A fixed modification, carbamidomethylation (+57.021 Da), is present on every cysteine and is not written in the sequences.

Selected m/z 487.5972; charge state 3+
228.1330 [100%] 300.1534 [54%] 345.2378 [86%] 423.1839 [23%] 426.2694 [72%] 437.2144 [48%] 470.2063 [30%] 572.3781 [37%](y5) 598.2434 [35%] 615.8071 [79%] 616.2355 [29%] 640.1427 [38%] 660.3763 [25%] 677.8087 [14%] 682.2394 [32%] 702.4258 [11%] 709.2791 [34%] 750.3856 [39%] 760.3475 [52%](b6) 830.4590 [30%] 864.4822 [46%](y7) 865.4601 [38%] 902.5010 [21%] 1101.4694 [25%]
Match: NKPEQYENIVVK
Confidence: fairly confident
Other candidates: none close
Mods: none | Molecular formula: C65H105N17O21 | Mass error: +1.8 ppm | Bonds covered: 3 of 11 | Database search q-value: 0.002 | Precursor neutral mass: 1459.770 Da

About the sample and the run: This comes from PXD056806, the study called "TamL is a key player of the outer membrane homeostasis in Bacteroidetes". In terms of species, the sample is from Flavobacterium johnsoniae. Recorded for this sample: medium: CYE medium. Digested with trypsin. Instrument of acquisition: timsTOF Pro.